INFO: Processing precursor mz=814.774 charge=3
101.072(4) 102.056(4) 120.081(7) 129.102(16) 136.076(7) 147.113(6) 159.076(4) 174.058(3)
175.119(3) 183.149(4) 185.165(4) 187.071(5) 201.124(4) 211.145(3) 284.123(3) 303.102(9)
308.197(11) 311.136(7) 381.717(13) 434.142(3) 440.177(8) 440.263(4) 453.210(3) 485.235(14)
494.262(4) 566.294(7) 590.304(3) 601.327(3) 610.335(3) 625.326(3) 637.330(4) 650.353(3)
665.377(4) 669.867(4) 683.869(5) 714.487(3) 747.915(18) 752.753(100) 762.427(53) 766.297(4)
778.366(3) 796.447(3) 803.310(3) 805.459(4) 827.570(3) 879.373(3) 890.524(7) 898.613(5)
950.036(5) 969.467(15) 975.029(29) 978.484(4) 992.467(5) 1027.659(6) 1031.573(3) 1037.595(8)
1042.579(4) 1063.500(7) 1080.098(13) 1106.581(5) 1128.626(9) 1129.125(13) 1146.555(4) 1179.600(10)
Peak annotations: y1 +R = 175.12; y4 +PPA = 440.26; y6 +PQ = 665.38; y7 +P = 762.43; y7++ = 381.72; y8 +K = 890.52; y9 +F = 1037.60; y17++ = 975.03; y18++ +L = 1031.57; y19++ +P = 1080.10; y20++ +P = 1128.63; y20+++ = 752.75; b2 +GE = 187.07; b3 +P = 284.12; b5 +PL = 494.26; a2 = 159.08; int PPL = 308.20; Q immonium = 101.07; E immonium = 102.06; F immonium = 120.08; y20++ isotope = 1129.13
First choice: GEPPLPEEDLSKLFKPPQPPAR, 90%
Mods: none
Elemental formula: C112H176N28O33
Backbone bonds with an ion: 10 of 21
Protein match: Eukaryotic translation initiation factor 3 subunit H (EIF3H, O15372)
Species: Homo sapiens

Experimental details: Material from Homo sapiens was analysed. Experimental condition: strain: HCC1937; material: cells; extract: HLA class I bound peptides (immunoprecipitation); method: Q Exactive. Peptides were fragmented with HCD.